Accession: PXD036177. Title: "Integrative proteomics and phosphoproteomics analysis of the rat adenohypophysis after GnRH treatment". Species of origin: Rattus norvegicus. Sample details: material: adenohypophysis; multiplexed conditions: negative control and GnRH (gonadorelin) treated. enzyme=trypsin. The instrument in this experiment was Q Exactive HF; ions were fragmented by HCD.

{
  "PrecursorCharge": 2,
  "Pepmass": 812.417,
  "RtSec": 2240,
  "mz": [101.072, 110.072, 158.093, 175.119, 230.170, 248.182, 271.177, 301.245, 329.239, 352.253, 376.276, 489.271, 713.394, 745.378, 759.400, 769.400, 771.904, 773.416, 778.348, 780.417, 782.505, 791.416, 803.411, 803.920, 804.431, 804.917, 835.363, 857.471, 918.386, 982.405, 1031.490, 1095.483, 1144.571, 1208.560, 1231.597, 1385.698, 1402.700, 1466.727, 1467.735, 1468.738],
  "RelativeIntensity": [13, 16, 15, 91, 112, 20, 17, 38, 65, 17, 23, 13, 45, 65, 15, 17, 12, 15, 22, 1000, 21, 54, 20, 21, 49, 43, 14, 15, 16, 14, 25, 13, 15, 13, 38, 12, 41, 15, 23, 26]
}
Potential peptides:
- (tmt)-VC(cam)C(cam)EGM(ox)LIQLR: almost certain
Formula: C64[13C]4H119N18[15N]O20S3; Monoisotopic mass: 1622.8145 Da; Cleavages seen: 8 of 10; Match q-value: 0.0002; Precursor neutral mass: 1622.819 Da
Assignments: 101.072 imm(Q), 158.093 y1-NH3, 175.119 y1, 230.170 tag ion, 271.177 y2-NH3, 301.245 a1, 329.239 b1, 489.271 b2, 778.348 b4, 780.417 parent-CH4SO++, 803.411 parent-H2O++, 835.363 b5, 982.405 b6, 1031.490 b7-CH4SO, 1095.483 b7, 1144.571 b8-CH4SO, 1208.560 b8, 1231.597 y10-CH4SO